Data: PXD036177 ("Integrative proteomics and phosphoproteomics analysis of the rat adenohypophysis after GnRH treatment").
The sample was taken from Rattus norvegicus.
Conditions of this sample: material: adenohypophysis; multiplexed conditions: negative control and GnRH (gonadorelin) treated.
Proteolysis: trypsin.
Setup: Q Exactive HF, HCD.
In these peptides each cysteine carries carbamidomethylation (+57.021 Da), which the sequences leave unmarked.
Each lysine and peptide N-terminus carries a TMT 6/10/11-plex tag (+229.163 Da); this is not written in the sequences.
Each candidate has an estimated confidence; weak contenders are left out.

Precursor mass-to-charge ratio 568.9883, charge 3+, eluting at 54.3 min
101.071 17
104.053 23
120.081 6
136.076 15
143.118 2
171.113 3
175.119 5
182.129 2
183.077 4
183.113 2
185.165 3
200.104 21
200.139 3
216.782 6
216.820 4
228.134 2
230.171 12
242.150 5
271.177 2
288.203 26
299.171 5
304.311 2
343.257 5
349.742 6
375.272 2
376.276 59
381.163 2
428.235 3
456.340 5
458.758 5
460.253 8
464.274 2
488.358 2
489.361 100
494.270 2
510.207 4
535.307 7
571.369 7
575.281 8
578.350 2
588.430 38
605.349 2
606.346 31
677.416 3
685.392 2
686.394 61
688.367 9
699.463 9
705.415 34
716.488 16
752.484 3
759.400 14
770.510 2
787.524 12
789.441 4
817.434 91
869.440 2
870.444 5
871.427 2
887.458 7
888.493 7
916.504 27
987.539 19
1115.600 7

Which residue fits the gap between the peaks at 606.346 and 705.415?
The step is 99.069; valine (V) has residue mass 99.068 and matches it.

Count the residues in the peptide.
The peptide is 14 residues long.

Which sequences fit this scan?
SFAAVIQALDGDIR (high, 99%)

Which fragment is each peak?
101.071 imm. Q
120.081 imm. F
175.119 y1
230.171 cleaved tag
242.150 int AAV
271.177 y2-NH3
288.203 y2
460.253 y4
464.274 b2
535.307 b3
575.281 y5
578.350 a4
606.346 b4
677.416 a5
688.367 y6
705.415 b5
759.400 y7
869.440 y8-H2O
870.444 y8-NH3
887.458 y8
Likely also present: LIDDMVAQVLK (3+), giving y1 376.276, b2 456.340, y2 489.361, b3 571.369, y3 588.430, b4 686.394, y4 716.488, y5 787.524, b5 817.434, b6 916.504, b7 987.539, b8 1115.600